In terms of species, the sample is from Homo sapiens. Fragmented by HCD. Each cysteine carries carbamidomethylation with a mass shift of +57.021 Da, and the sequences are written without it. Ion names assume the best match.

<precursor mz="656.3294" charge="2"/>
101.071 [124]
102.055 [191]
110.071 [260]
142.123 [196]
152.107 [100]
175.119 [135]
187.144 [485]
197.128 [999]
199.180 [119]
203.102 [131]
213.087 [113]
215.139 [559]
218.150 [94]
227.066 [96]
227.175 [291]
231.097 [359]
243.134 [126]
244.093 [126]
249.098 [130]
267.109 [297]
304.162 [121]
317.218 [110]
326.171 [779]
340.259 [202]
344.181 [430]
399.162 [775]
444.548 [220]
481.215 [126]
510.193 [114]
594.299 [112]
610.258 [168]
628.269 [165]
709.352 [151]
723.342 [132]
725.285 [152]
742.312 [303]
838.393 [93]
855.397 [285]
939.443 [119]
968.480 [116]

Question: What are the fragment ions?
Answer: y3 (399.162); y5 (628.269); y6 (742.312); y7 (855.397); y8 (968.480); b2 (215.139); b3 (344.181); y2-18 (244.093); y4-17 (510.193); y5-18 (610.258); y6-17 (725.285); b2-18 (197.128); b3-18 (326.171); a2 (187.144); internal II-28 (199.180); internal TE-28 (203.102); internal TE-18 (213.087); internal II (227.175); internal TE (231.097); internal EI (243.134); internal HE-18 (249.098); internal HE (267.109); internal NTQH (481.215); immonium Q (101.071); immonium E (102.055); immonium H (110.071)

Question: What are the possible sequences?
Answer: LTEIINTQHEN
Match confidence: confident, 99%

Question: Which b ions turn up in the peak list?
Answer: b2 and b3.

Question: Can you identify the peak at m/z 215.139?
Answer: The identity of the m/z 215.139 peak is b2: the first 2 residues (LT), charge 1+.

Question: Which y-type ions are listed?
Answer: y3, y5, y6, y7 and y8.

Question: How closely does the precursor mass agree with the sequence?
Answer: That is an error of -1.8 ppm, since the calculated m/z is 656.3306.